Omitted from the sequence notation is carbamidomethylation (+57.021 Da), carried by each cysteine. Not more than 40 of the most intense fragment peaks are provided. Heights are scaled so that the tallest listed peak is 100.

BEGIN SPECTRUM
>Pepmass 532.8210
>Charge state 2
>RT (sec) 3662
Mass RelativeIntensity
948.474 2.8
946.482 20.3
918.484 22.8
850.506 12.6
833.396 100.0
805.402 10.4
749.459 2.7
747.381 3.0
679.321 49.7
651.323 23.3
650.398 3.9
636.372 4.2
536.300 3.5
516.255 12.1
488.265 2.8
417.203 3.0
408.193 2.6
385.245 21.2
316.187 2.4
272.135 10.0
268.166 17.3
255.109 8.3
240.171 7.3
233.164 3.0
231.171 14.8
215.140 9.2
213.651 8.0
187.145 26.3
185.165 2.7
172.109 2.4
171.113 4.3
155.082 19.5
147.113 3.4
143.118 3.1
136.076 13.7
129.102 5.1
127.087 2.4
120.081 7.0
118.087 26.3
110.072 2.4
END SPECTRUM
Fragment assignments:
y1-H2O+: 129.102
immonium Y: 136.076
y1+: 147.113
a2+: 187.145
b2+: 215.140
b3+: 316.187
y6+: 636.372
y7+: 749.459
y8+: 850.506
ID: TLTLGGLVYK (prob. 0.75)

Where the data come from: The sample material stems from Danio rerio. Recorded for this sample: material: gastrointestinal tract. Protein digestion was performed with trypsin. Mass spectrometer: Q Exactive HF. Fragmentation method: HCD.